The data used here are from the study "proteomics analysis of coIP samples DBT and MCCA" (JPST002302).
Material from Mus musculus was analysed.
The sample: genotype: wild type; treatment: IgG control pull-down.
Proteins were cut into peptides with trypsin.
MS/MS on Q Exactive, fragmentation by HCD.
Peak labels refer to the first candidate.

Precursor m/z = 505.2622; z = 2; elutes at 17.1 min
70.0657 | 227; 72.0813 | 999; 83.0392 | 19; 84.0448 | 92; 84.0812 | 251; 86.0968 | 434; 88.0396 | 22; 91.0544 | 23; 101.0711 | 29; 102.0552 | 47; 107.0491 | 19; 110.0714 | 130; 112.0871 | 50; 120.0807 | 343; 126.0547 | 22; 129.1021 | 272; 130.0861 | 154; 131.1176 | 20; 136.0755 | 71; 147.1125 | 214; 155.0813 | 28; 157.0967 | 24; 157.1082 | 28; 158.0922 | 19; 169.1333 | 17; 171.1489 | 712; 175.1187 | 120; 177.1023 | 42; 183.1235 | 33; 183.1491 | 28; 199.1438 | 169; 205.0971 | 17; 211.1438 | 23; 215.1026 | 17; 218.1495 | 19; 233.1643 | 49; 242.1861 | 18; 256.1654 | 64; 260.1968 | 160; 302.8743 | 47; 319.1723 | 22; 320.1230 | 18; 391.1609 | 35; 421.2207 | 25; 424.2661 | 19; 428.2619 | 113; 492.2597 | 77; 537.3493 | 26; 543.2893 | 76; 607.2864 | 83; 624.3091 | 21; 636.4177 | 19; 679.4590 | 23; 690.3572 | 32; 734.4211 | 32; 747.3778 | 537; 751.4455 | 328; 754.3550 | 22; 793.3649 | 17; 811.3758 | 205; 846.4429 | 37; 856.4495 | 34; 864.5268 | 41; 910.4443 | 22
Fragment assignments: 175.1187 y1, 421.2207 y3, 492.2597 y4, 607.2864 y5, 754.3550 y6, 811.3758 y7, 910.4443 y8, 199.1438 b2, 256.1654 b3, 157.1082 y1-H2O, 158.0922 y1-NH3, 428.2619 y4-CH4SO, 543.2893 y5-CH4SO, 690.3572 y6-CH4SO, 747.3778 y7-CH4SO, 793.3649 y7-H2O, 846.4429 y8-CH4SO, 171.1489 a2, 129.1021 internal-VG-CO, 157.0967 internal-VG, 177.1023 internal-GF-CO, 205.0971 internal-GF, 320.1230 internal-GFD, 391.1609 internal-GFDA, 72.0813 Imm-V, 88.0396 Imm-D, 112.0871 Imm-R-NH3, 120.0807 Imm-F
First choice: VVGFDAVM[Oxidation]R (confidence 99%)
PTMs: oxidation on M8
Calculated mass: 1008.5063 Da
Error: +3.6 ppm
Intensity explained: 60%
Bonds covered: 7 of 8
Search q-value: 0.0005
Species: Mus musculus
Order not shown by the fragments: V7-M8
Probably co-isolated: RPGIIVDLK, 2+, precursor 505.82. Ions: 147.1125 y1, 260.1968 y2, 424.2661 b4, 537.3493 b5, 636.4177 b6, 751.4455 b7, 864.5268 b8